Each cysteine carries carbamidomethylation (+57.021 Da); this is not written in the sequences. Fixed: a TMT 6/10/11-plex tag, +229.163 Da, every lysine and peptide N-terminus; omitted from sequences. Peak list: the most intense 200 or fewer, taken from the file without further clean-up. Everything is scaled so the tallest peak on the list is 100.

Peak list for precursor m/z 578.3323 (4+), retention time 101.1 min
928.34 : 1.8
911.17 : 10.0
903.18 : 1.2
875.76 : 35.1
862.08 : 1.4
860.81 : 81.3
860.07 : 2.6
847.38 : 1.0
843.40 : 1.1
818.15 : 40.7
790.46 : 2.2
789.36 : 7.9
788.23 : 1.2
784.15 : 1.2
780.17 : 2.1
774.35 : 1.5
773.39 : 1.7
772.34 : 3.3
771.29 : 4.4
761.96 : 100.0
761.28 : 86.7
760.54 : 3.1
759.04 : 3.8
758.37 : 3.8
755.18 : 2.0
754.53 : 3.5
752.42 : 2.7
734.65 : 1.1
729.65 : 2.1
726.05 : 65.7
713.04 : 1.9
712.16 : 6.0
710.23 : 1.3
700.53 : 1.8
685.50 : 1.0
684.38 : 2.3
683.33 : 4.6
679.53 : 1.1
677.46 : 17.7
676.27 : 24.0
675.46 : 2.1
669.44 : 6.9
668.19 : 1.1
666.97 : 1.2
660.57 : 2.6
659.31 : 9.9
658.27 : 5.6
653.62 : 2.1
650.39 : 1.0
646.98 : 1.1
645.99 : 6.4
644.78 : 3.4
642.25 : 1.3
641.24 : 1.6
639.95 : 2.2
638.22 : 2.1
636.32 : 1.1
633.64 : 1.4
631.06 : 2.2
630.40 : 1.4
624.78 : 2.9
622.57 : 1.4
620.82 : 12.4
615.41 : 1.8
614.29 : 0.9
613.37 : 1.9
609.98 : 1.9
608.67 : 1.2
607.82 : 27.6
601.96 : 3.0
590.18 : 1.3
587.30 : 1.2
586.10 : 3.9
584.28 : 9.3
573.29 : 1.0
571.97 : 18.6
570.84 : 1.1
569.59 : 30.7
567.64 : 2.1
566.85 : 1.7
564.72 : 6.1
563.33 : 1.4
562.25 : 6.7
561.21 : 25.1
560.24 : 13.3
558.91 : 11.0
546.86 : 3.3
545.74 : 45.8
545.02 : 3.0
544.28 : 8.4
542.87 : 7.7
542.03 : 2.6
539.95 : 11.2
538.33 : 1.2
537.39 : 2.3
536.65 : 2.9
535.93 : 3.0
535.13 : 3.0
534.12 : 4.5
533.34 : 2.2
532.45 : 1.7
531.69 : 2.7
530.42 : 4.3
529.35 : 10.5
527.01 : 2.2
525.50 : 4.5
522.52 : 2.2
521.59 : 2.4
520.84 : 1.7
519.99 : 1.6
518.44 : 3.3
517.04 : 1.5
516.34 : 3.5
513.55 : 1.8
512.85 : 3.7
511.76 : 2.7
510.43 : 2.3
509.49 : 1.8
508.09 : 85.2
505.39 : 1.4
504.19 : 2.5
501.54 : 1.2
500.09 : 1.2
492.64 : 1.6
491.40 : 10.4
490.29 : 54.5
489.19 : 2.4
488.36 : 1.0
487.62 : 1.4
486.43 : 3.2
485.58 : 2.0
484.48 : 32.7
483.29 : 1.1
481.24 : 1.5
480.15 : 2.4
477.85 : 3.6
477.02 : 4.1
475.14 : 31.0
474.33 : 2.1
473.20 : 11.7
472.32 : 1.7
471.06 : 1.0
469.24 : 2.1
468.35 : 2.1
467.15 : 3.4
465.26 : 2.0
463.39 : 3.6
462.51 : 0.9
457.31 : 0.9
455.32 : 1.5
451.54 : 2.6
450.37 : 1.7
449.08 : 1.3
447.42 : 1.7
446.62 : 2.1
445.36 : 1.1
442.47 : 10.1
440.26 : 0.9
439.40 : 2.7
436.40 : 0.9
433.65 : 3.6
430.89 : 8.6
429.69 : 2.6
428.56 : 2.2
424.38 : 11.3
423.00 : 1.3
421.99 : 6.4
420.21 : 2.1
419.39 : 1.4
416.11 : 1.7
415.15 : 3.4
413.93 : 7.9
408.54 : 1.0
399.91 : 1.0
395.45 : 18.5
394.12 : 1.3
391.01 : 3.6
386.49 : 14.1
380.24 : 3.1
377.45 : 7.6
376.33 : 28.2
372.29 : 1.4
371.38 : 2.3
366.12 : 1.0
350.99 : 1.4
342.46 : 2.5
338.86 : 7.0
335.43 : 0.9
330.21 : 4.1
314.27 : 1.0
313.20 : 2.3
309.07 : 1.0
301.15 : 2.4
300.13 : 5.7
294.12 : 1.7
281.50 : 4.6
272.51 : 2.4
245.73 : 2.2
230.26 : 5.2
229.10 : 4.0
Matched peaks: 376.33 y1 | 377.45 y1 13C | 395.45 y5++ | 424.38 b3++ | 430.89 y6++ | 473.20 y2-NH3 or b4++ | 490.29 y2 | 491.40 y2 13C | 544.28 y3-NH3 | 561.21 y3 | 562.25 y3 13C | 571.97 b6-H3PO4++ | 620.82 b6++ or b7-H3PO4++ | 659.31 y4-NH3 | 676.27 y4 | 726.05 b8++ | 761.28 b9++ | 789.36 y5 | 790.46 y5 13C | 818.15 b10++ | 875.76 b11++ | 911.17 b12++
Ranked matches:
1) KLFPDT[+79.9663]PLALDANK | firm
Formula: C95[13C]12H176N20[15N]3O30P; Calculated monoisotopic mass: 2309.3005 Da; Precursor error: -0.2 ppm; Taxon: Homo sapiens; Precursor neutral mass: 2309.300 Da; Order not shown by the fragments: K1-F3, P4-L8

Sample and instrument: The sample comes from Homo sapiens. Protease used: trypsin. Instrument: Orbitrap Fusion Lumos (fragmentation by CID). Low-resolution MS/MS; allow 0.5 m/z on fragment masses.